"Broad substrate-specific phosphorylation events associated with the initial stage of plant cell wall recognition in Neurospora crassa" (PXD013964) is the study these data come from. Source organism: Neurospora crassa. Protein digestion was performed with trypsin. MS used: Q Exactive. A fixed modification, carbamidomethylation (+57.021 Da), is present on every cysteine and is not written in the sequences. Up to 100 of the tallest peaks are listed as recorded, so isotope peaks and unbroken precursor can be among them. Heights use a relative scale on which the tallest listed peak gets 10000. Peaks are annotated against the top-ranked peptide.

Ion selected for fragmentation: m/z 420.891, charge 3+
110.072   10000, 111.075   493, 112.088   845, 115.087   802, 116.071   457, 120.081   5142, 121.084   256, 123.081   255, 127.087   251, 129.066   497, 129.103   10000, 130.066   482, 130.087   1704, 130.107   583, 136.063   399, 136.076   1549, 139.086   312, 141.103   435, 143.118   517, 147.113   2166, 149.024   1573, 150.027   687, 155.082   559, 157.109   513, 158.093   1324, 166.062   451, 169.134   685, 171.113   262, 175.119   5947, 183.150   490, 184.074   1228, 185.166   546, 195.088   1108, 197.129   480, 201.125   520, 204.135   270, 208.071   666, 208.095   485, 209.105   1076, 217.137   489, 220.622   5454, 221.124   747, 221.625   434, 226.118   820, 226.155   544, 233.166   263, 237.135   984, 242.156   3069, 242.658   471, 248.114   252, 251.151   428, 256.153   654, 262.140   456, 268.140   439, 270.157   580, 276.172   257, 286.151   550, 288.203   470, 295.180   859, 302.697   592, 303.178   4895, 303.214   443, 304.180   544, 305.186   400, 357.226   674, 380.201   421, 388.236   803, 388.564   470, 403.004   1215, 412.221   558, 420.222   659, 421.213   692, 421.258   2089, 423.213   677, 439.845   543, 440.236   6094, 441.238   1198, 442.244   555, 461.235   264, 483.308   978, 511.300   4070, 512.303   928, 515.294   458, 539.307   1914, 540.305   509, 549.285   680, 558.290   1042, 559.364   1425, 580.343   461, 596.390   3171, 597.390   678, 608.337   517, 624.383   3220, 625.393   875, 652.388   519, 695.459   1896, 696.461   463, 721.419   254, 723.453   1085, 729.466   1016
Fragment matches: y1 175.12, y3 303.18, y4 440.24, y4^2 220.62, y5 539.31, y5^2 270.16, y6 652.39, b3 357.23, y1-18 157.11, y1-17 158.09, y3-17 286.15, y4-17 423.21, b5-98 511.30, b5-98^2 256.15, b6-98 624.38, b7-98 723.45, precursor-98^3 388.24, int. GA 129.07, int. HG 195.09, int. SI 201.13, int. VH 237.14, int. ALVH 421.26, imm. H 110.07, imm. R-17 112.09, imm. H isotope 111.08, y4^2 isotope 221.12, y4^2 2nd isotope 221.63, y3 isotope 304.18, y4 isotope 441.24, y4 2nd isotope 442.24, b5-98 isotope 512.30
Possible identities:
1. RSIT(ph)ALVHGAR 0.95
Modifications: phosphorylation on T4
Elemental formula: C50H90N19O17P
Explained intensity: 48%
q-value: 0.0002
Organism: Neurospora crassa
Order not shown by the fragments: R1-I3, T4-A5, G9-A10